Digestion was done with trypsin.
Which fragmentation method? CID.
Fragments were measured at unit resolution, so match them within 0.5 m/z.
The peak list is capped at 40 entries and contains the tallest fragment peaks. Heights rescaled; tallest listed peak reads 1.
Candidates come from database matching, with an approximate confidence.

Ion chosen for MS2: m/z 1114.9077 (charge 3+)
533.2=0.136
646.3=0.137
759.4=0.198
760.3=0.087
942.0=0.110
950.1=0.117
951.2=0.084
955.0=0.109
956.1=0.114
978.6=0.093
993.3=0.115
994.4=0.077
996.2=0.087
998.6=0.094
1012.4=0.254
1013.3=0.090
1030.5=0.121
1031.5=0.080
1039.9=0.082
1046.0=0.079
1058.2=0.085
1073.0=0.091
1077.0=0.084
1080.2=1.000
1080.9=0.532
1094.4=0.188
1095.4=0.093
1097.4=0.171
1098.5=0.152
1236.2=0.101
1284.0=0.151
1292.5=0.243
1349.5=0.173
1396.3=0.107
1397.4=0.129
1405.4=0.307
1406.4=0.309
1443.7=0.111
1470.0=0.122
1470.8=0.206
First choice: VFHLQAAC(+57.02)EVQVSALSSAGGTENLILLEQEK picked at isotope +1
Confidence: 85%
Next best: none in contention
Share of listed intensity explained: 33%; Backbone bonds with an ion: 8 of 30; Residues the ladder does not order: V1-V10, V12-A18, G20-I25, Q29-K31
Fragment annotation: {"533.2": "y4", "646.3": "y5", "759.4": "y6", "760.3": "y6+i", "950.1": "b18(2+)", "978.6": "b19(2+)", "1030.5": "y20(2+)", "1094.4": "y21(2+)", "1292.5": "b25(2+)", "1396.3": "b27-H2O(2+)", "1405.4": "b27(2+)", "1443.7": "y13", "1470.0": "b28(2+)", "1470.8": "y28-H2O(2+)"}